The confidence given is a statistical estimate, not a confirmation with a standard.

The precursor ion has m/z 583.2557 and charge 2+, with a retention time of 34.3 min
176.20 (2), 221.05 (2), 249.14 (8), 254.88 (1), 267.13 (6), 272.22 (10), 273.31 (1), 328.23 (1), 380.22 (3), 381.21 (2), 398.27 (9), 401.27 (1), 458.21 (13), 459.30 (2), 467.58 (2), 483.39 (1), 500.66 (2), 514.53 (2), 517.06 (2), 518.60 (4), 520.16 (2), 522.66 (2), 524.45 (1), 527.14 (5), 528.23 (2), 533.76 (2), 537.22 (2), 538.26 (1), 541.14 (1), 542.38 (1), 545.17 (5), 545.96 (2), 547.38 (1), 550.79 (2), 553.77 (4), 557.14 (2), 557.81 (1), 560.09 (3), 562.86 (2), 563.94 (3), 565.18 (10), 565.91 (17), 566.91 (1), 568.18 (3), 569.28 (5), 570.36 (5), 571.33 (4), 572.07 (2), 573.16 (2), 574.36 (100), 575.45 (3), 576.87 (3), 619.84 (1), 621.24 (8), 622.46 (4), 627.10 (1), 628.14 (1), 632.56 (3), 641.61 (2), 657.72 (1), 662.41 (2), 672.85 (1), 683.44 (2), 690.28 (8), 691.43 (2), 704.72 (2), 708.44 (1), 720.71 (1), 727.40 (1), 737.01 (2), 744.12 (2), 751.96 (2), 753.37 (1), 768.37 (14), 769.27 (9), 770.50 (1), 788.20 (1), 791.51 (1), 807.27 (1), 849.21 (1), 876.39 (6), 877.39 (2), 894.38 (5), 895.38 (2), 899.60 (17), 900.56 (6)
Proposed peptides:
  EHMFYGEPR (prob. 0.99)
Modifications: none; Chemical formula: C52H72N14O15S; Explained intensity: 62%; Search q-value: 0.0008
Assignments: 574.36 = precursor-H2O(2+); 899.60 = y7; 768.37 = y6; 458.21 = y4; 272.22 = y2; 769.27 = y6+i; 398.27 = b3; 249.14 = b2-H2O; 690.28 = b5-H2O; 621.24 = y5; 900.56 = y7+i; 267.13 = b2; 876.39 = b7-H2O; 894.38 = b7; 545.17 = b4; 527.14 = b4-H2O; 380.22 = b3-H2O; 459.30 = y4+i; 895.38 = b7+i; 877.39 = b7-H2O+i; 528.23 = b4-H2O+i; 691.43 = b5-H2O+i

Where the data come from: This one is from Homo sapiens. Proteolysis: trypsin. Recorded with CID fragmentation (instrument: LTQ Orbitrap Velos). Fragments were measured at unit resolution, so match them within 0.5 m/z.